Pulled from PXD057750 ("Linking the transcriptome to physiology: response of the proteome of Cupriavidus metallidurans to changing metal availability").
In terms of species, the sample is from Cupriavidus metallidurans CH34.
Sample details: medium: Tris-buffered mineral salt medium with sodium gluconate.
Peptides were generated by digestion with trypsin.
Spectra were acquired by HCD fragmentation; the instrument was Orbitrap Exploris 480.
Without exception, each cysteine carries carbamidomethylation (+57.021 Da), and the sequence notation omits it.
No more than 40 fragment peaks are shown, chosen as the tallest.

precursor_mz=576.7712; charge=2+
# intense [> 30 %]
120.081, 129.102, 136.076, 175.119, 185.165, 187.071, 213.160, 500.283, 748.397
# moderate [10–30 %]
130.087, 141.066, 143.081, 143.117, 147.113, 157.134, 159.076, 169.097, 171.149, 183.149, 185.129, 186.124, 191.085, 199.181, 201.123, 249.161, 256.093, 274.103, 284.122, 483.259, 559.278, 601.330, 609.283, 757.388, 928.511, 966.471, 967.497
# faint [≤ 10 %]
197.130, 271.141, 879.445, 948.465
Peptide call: GESMFTPLDR
Confidence in the match: firm, 99%
Modified residues: none
Formula: C49H77N13O17S
Calculated monoisotopic mass: 1151.5281 Da
Explained intensity: 39%
From protein: Argininosuccinate synthase (argG, Q1LAP1)
Taxon: Cupriavidus metallidurans
Neutral mass: 1151.528 Da
Assignments: 120.08: imm(F), 159.08: a2, 175.12: y1, 187.07: b2, 256.09: b3-H2O, 274.10: b3, 483.26: y4-NH3, 500.28: y4, 601.33: y5, 748.40: y6, 879.45: y7, 948.47: y8-H2O, 966.47: y8